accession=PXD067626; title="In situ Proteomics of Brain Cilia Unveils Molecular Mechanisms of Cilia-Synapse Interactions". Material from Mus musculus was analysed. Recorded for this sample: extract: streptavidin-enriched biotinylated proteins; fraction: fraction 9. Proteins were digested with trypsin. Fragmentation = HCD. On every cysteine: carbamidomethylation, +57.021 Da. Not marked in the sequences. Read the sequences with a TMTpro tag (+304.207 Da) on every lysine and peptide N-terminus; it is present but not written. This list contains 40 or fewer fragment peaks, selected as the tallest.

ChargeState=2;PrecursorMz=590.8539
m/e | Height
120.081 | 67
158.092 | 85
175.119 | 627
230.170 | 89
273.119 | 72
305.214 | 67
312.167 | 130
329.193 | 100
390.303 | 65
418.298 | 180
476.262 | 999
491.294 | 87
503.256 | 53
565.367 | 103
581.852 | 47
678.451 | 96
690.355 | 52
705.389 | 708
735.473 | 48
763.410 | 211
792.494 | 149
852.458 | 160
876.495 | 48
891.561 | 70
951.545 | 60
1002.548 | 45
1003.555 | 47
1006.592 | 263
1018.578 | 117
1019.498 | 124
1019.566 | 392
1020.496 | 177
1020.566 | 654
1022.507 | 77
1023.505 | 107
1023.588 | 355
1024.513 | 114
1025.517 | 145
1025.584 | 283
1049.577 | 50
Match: IFLGGVDR
ID confidence: 99%
Lower-ranked matches: none in contention
PTMs: only the fixed ones; Theoretical neutral mass: 1179.6936 Da; Precursor mass error: -0.3 ppm; Share of listed intensity explained: 30%; Cleavages seen: 7 of 7; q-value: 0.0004; Protein: ADP/ATP translocase 1 (Slc25a4, P48962); Position in protein: 98-105; Species: Mus musculus
Labelled peaks: imm. F 120.08, y1-NH3 158.09, y1 175.12, y2-NH3 273.12, tag ion 305.21, a1 390.30, b1 418.30, y5 503.26, b2 565.37, precursor-H2O^2 581.85, b3 678.45, b4 735.47, y7 763.41, b5 792.49, b6 891.56, b7 1006.59